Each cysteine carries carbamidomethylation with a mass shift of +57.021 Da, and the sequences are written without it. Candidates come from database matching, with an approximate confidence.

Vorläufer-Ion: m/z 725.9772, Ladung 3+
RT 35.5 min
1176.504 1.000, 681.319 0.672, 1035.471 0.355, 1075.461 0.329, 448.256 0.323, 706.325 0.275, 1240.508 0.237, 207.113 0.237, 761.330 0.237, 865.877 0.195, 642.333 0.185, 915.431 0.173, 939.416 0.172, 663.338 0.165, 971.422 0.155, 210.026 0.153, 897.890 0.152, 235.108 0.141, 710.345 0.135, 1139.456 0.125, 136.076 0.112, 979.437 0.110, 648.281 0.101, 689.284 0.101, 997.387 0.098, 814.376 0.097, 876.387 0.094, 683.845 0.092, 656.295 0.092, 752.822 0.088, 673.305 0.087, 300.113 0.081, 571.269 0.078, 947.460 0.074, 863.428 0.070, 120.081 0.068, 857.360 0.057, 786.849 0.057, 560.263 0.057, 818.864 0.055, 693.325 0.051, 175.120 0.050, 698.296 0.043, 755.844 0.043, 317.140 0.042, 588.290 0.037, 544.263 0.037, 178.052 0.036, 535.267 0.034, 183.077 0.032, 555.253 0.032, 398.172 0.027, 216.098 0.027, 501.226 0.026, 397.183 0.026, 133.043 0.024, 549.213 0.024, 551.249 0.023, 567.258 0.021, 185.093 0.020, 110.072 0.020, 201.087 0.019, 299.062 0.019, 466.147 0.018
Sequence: AYFSATSAHTCTGDGNAM[Oxidation]AAR, high, 90%
PTMs: oxidation on M18
Molecular formula: C88H134N28O33S2
Monoisotopic mass: 2174.9110 Da
Mass error: -0.5 ppm
From protein: Succinate dehydrogenase [ubiquinone] flavoprotein subunit, mitochondrial (CHLRE_14g619133v5, A8HP06)
Neutral mass: 2174.910 Da
Peak annotations:
1176.504 1.000 "y12-CH4SO", 681.319 0.672 "?", 1035.471 0.355 "?", 1075.461 0.329 "y11-CH4SO", 448.256 0.323 "?", 706.325 0.275 "y7", 1240.508 0.237 "y12", 207.113 0.237 "a2", 761.330 0.237 "?", 865.877 0.195 "y18-CH4SO^2", 642.333 0.185 "y7-CH4SO", 915.431 0.173 "y10-CH4SO", 939.416 0.172 "y19-CH4SO^2", 663.338 0.165 "?", 971.422 0.155 "y19^2", 210.026 0.153 "?", 897.890 0.152 "y18^2", 235.108 0.141 "b2", 710.345 0.135 "?", 1139.456 0.125 "y11", 136.076 0.112 "imm. Y", 979.437 0.110 "y10", 648.281 0.101 "?", 689.284 0.101 "y13^2", 997.387 0.098 "?", 814.376 0.097 "?", 876.387 0.094 "?", 683.845 0.092 "?", 656.295 0.092 "?", 752.822 0.088 "?", 673.305 0.087 "?", 300.113 0.081 "?", 571.269 0.078 "?", 947.460 0.074 "?", 863.428 0.070 "?", 120.081 0.068 "imm. F", 857.360 0.057 "?", 786.849 0.057 "?", 560.263 0.057 "?", 818.864 0.055 "?", 693.325 0.051 "?", 175.120 0.050 "y1", 698.296 0.043 "?", 755.844 0.043 "?", 317.140 0.042 "?", 588.290 0.037 "?", 544.263 0.037 "?", 178.052 0.036 "?", 535.267 0.034 "y5", 183.077 0.032 "?", 555.253 0.032 "?", 398.172 0.027 "YFS internal", 216.098 0.027 "?", 501.226 0.026 "?", 397.183 0.026 "TSAH internal", 133.043 0.024 "imm. C(cam)", 549.213 0.024 "?", 551.249 0.023 "?", 567.258 0.021 "?", 185.093 0.020 "?", 110.072 0.020 "imm. H", 201.087 0.019 "?", 299.062 0.019 "?", 466.147 0.018 "?"

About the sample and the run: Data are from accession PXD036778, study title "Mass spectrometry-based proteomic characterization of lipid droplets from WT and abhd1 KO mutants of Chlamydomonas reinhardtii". This one is from Chlamydomonas reinhardtii. Sample conditions: material: isolated lipid droplets; treatment: nitrogen starvation; genotype: abhd1-1 knockout. The peptides result from digestion with trypsin. Note that the instrument was Q Exactive HF.